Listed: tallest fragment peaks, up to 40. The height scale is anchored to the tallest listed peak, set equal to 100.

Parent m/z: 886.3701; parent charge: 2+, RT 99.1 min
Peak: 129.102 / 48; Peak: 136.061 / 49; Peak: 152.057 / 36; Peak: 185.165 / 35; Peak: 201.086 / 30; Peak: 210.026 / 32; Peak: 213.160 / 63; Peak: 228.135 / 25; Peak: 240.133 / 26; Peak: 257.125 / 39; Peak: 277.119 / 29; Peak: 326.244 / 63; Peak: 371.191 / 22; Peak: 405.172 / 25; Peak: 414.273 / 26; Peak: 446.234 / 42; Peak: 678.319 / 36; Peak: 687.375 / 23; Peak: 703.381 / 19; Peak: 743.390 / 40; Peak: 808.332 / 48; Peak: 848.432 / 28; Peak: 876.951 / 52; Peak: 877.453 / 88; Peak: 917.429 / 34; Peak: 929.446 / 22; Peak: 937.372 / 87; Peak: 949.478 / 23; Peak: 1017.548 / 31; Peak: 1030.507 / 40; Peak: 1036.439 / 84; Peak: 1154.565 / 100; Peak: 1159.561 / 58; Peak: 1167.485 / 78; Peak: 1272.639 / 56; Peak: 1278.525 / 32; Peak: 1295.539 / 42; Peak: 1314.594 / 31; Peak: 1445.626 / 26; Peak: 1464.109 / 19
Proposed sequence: EAFEQMVEDQSSEDK
Chance of being right: 0.90
Modifications: none
Molecular formula: C72H110N18O32S
Monoisotopic mass: 1770.7254 Da
Precursor error: +0.1 ppm
Intensity explained: 27%
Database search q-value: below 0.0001
Order not fixed by the main ion series: E1-A2, F3-E4, D9-K15
Identified fragments:
Peak: 129.102 / 48 [y1-H2O]; Peak: 136.061 / 49 [unknown]; Peak: 152.057 / 36 [unknown]; Peak: 185.165 / 35 [unknown]; Peak: 201.086 / 30 [b2]; Peak: 210.026 / 32 [unknown]; Peak: 213.160 / 63 [unknown]; Peak: 228.135 / 25 [unknown]; Peak: 240.133 / 26 [unknown]; Peak: 257.125 / 39 [unknown]; Peak: 277.119 / 29 [unknown]; Peak: 326.244 / 63 [unknown]; Peak: 371.191 / 22 [unknown]; Peak: 405.172 / 25 [unknown]; Peak: 414.273 / 26 [unknown]; Peak: 446.234 / 42 [unknown]; Peak: 678.319 / 36 [unknown]; Peak: 687.375 / 23 [unknown]; Peak: 703.381 / 19 [unknown]; Peak: 743.390 / 40 [unknown]; Peak: 808.332 / 48 [y7]; Peak: 848.432 / 28 [unknown]; Peak: 876.951 / 52 [unknown]; Peak: 877.453 / 88 [unknown]; Peak: 917.429 / 34 [unknown]; Peak: 929.446 / 22 [unknown]; Peak: 937.372 / 87 [y8]; Peak: 949.478 / 23 [unknown]; Peak: 1017.548 / 31 [unknown]; Peak: 1030.507 / 40 [unknown]; Peak: 1036.439 / 84 [y9]; Peak: 1154.565 / 100 [unknown]; Peak: 1159.561 / 58 [unknown]; Peak: 1167.485 / 78 [y10]; Peak: 1272.639 / 56 [unknown]; Peak: 1278.525 / 32 [y11-NH3]; Peak: 1295.539 / 42 [y11]; Peak: 1314.594 / 31 [unknown]; Peak: 1445.626 / 26 [unknown]; Peak: 1464.109 / 19 [unknown]

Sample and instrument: The sample is from Staphylococcus aureus. The study examines how the atypical small RNA RsaC of Staphylococcus aureus controls the oxidative stress response, manganese import and nutritional immunity. Label-free proteomics compared cytoplasmic proteins of tested strains grown for 6 h in BHI or in manganese-depleted (chelex-treated) BHI with or without added MnCl2. The sample: material: cytoplasmic proteins; method: label-free nanoLC-MS/MS. Cleavage enzyme: trypsin.